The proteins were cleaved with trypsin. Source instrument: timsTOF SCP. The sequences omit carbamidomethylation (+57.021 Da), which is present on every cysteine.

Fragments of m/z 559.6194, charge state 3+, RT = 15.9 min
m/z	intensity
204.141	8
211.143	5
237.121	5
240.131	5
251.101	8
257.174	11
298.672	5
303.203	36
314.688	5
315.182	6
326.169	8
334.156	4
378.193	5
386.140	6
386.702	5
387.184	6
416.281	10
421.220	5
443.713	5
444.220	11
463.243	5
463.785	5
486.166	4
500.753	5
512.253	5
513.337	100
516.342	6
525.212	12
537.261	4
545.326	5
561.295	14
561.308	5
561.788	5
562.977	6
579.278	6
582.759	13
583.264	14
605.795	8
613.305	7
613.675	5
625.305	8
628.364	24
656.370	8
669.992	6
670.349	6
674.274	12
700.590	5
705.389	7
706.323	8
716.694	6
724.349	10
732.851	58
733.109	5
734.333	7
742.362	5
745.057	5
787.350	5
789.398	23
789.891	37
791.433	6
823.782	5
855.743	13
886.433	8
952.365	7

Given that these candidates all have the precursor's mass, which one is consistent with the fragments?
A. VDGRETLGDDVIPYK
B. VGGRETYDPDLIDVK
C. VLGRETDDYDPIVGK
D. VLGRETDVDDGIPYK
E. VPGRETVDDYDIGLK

C
Matched b and y ion counts: 2 for A, 1 for B, 13 for C, 4 for D and 2 for E.

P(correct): 99%
Peak annotations: PI internal (211.143); y5++ (257.174); y3 (303.203); y6++ (314.688); DPI internal (326.169); y4 (416.281); b8++ (443.713); GRET internal (444.220); y5 (513.337); b10++ (582.759); b10++ isotope (583.264); y6 (628.364); b6 (656.370); y13-NH3++ (724.349); y13++ (732.851); y14++ (789.398); y7 (791.433); b8 (886.433)